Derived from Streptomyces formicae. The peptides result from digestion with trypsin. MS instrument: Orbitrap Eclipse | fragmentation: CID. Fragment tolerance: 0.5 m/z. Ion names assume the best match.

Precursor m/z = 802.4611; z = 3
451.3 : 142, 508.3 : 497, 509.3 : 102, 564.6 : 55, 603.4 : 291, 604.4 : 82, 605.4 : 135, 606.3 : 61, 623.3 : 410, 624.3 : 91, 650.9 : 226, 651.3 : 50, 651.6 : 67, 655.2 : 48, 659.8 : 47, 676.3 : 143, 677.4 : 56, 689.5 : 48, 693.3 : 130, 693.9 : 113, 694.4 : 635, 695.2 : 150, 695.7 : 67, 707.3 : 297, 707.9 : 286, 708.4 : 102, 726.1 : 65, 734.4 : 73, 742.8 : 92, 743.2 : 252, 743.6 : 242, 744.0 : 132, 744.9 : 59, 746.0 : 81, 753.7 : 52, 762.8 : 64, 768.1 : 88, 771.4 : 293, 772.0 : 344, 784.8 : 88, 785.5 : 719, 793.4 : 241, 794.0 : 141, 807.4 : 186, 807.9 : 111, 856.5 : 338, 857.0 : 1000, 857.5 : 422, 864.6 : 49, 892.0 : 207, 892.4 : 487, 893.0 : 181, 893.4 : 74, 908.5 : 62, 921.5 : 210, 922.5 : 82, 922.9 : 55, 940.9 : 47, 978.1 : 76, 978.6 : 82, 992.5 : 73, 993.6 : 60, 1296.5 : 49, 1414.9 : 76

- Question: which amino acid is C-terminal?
  Lysine [K].

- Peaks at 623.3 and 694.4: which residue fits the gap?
  Measured gap 71.1 versus residue mass 71.0: a match to alanine (A).

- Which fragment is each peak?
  [(451.3, "y1 +K[TMTpro]"), (508.3, "y2 +G"), (623.3, "y3 +D"), (694.4, "y4 +A"), (793.4, "y5 +V"), (864.6, "y6 +A"), (921.5, "y7 +G"), (992.5, "y8 +A"), (603.4, "b4"), (650.9, "b11++"), (707.3, "b12++ +I"), (743.2, "b13++ +A"), (771.4, "b14++ +G"), (807.4, "b15++ +A"), (856.5, "b16++ +V"), (892.4, "b17++ +A"), (978.1, "b19++ +DG"), (605.4, "y3-H2O"), (676.3, "y4-H2O"), (509.3, "y2 13C"), (604.4, "b4 13C"), (606.3, "y3-H2O 13C"), (624.3, "y3 13C"), (695.2, "y4 13C"), (922.5, "y7 13C")]

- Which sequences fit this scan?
  [TMTpro]-GLGAPPFALDGIAGAVADGK[TMTpro] [firm]

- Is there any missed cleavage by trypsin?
  The peptide contains none.